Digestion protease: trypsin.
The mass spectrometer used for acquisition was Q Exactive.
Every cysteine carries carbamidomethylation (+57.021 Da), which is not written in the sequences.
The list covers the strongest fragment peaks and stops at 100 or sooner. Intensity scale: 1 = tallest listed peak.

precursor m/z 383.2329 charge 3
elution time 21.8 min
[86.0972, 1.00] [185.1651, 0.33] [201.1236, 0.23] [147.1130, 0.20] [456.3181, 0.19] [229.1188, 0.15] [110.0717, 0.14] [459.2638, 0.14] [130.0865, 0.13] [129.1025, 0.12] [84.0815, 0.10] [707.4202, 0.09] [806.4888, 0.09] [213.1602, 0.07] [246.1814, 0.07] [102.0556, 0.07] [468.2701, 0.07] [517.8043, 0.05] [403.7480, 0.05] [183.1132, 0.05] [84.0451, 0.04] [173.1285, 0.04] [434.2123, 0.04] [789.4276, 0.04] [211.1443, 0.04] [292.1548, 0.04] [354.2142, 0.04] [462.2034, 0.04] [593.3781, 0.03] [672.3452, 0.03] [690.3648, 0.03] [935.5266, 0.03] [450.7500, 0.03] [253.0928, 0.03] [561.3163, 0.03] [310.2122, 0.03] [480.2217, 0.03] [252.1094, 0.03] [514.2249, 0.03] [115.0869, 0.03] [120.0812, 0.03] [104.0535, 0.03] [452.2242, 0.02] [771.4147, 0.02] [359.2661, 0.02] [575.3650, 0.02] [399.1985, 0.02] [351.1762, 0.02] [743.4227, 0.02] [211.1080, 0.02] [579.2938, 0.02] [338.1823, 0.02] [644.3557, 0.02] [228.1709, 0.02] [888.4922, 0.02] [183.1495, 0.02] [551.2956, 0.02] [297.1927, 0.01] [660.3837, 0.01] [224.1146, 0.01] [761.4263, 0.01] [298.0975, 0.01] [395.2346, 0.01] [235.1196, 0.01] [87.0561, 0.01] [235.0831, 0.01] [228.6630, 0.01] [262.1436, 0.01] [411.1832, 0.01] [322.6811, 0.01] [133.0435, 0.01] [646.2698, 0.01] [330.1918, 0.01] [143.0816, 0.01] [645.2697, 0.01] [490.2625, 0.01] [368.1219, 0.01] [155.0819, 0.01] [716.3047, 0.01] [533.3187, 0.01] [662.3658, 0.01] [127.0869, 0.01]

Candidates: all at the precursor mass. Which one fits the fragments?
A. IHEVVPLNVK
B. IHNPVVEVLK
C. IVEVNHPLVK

Answer: C
How many b and y ions match? 4 for A, 7 for B and 16 for C.

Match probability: 99%
Peak labels:
84.0451 → imm. E-H2O
84.0815 → imm. K-NH3
86.0972 → imm. L/I
87.0561 → imm. N
102.0556 → imm. E
110.0717 → imm. H
129.1025 → y1-H2O
130.0865 → y1-NH3
147.1130 → y1
183.1495 → PL-CO internal
185.1651 → a2
211.1080 → VE-H2O internal
211.1443 → PL internal
213.1602 → b2
224.1146 → NH-CO internal
228.1709 → y2-H2O
228.6630 → y4++
229.1188 → VE internal
235.1196 → HP internal
246.1814 → y2
252.1094 → NH internal
297.1927 → y5++
310.2122 → PLV internal
351.1762 → VNH internal
354.2142 → y6++
359.2661 → y3
395.2346 → y7-NH3++
403.7480 → y7++
456.3181 → y4
459.2638 → y8-H2O++
468.2701 → y8++
480.2217 → EVNH internal
517.8043 → y9++
593.3781 → y5
707.4202 → y6
761.4263 → a7
771.4147 → b7-H2O
789.4276 → b7
806.4888 → y7
935.5266 → y8
Another precursor seems to contribute: SIHCLEAAMDHDK, 4+, precursor 382.42. Ions: b2 201.1236, y2 262.1436, b3 338.1823, y3 399.1985, y4 514.2249, y5 645.2697, y6 716.3047